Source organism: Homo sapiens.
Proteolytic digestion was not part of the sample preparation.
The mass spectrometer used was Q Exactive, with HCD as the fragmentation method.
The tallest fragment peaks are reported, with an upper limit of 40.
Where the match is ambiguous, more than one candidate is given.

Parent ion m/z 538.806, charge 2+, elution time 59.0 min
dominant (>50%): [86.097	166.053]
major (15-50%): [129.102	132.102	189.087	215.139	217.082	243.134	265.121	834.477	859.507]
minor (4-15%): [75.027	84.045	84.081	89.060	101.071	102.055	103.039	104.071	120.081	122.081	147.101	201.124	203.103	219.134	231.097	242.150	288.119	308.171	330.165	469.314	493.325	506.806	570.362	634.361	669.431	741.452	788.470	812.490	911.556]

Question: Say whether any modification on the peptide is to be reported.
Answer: Yes, the peptide bears oxidation on M10.

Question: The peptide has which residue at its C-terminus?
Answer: M, methionine.

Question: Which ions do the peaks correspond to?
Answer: {"84.045": "Imm-E-H2O", "84.081": "Imm-K-NH3", "86.097": "Imm-L/I", "102.055": "Imm-E", "166.053": "y1", "189.087": "int. ES-CO", "201.124": "y2-CH4SO", "215.139": "a2", "217.082": "int. ES", "242.150": "int. GIA", "243.134": "b2", "265.121": "y2", "330.165": "b3", "506.806": "parent-CH4SO^2", "570.362": "y6-CH4SO", "634.361": "y6", "741.452": "b7", "812.490": "b8", "834.477": "y8", "911.556": "b9"}

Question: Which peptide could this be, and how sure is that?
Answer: LESIKGIAVM[+15.9949] [99%]

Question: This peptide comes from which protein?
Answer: Sideroflexin-4 (SFXN4, Q6P4A7), residues 219 to 228.

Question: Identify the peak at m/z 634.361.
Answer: The identity of the m/z 634.361 peak is y6: the last 6 residues (KGIAVM), charge 1+.

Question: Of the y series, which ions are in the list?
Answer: y1, y2, y6 and y8.